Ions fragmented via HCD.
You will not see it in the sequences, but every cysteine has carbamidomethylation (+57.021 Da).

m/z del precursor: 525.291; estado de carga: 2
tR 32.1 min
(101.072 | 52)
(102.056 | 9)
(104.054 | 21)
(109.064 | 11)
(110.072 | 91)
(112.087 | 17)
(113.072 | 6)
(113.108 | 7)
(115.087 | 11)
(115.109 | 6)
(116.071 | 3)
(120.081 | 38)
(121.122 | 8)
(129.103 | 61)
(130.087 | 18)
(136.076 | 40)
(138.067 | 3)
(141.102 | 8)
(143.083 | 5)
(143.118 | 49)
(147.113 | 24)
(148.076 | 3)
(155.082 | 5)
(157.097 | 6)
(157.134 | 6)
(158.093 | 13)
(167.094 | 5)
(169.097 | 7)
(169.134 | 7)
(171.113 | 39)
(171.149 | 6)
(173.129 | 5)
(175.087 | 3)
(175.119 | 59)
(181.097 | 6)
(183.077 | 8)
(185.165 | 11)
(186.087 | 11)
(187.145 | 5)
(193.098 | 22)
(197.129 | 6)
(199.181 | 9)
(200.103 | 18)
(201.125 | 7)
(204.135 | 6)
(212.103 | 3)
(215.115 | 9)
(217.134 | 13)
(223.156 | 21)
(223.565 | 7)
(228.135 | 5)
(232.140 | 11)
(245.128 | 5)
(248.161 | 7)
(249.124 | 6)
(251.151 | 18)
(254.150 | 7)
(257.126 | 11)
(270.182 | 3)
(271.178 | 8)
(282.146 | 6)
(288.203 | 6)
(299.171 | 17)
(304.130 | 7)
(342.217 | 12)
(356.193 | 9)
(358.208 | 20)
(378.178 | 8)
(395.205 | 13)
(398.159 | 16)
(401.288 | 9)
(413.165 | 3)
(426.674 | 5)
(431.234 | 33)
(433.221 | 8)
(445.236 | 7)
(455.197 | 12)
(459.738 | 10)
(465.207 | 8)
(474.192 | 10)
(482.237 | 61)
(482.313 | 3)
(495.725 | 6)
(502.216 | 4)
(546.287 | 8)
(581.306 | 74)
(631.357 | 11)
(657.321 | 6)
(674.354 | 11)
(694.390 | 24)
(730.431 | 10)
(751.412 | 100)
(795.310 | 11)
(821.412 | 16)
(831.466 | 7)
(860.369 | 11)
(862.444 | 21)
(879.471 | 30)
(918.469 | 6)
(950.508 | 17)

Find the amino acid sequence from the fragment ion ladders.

Neutral mass 1048.567 Da (precursor m/z 525.291, 2+).

Series: y; read from: C-terminus; start: water plus a proton (19.018):
y1 175.119: +156.101 = R
y2 232.140: +57.021 = G
y3 395.205: +163.065 = Y
y4 482.237: +87.032 = S
y5 581.306: +99.069 = V
y6 694.390: +113.084 = L/I
y7 751.412: +57.022 = G
y8 879.471: +128.059 = Q
y9 950.508: +71.037 = A
Between the last y ion and the whole peptide (MH+): 99.07 = V

b series, read from the N-terminus, beginning at a proton (1.007):
b2 171.113: +170.106 = a gap consistent with A + V, or G + L/I
b3 299.171: +128.058 = Q
b4 356.193: +57.022 = G

Peptide matched to the spectrum: VAQGIVSYGR, computed mass 1048.567 Da. Caveat: nothing in these steps tells L from I.

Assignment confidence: near certain, 99%
Ion assignments: y1 175.119, y2 232.140, y3 395.205, y4 482.237, y5 581.306, y6 694.390, y7 751.412, y8 879.471, y9 950.508, b2 171.113, b3 299.171, b4 356.193, y1-17 158.093, y2-17 215.115, y3-17 378.178, y4-17 465.207, y8-17 862.444, y8-18^2 431.234, b3-17 282.146, a2 143.118, a3 271.178, int QG 186.087, int AQ 200.103, int AQG 257.126, int GIV 270.182, immonium Q 101.072, immonium R-17 112.087, immonium Y 136.076